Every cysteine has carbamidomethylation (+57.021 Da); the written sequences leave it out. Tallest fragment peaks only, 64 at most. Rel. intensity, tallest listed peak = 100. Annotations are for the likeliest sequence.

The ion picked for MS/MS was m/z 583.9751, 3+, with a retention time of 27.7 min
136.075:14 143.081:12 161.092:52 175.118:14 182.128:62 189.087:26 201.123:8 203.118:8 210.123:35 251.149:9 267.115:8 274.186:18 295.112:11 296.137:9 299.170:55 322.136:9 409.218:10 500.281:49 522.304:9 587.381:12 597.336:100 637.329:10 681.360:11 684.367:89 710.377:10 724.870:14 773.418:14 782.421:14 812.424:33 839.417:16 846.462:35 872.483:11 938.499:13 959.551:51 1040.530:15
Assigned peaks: 161.09 [a2]; 175.12 [y1]; 189.09 [b2]; 201.12 [internal-SL]; 251.15 [internal-HI]; 274.19 [y2]; 299.17 [y5^2]; 409.22 [internal-LSAH]; 500.28 [y4]; 597.34 [y5]; 637.33 [y11-NH3^2]; 681.36 [y12^2]; 684.37 [y6]; 710.38 [b7]; 724.87 [y13^2]; 812.42 [y7]; 839.42 [b8]; 938.50 [b9]; 1040.53 [y9]
Candidate: TSLSAHIEVQSPPEVR (prob. 0.99)
Modified residues: none; Elemental formula: C75H124N22O26; Precursor mass error: -1.3 ppm; Explained intensity: 64%; Bond coverage: 11 of 15; Source protein: Basement membrane-specific heparan sulfate proteoglycan core protein (NEZAVI_LOCUS5247, A0A9P0EID5); Protein positions: 2648-2663

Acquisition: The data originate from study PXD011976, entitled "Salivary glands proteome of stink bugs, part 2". The sample is from Nezara viridula. Recorded for this sample: material: salivary glands; sex and stage: mature female; extract: soluble protein extract, trypsin digest. Protease: trypsin. The mass spectrometer was Q Exactive Plus.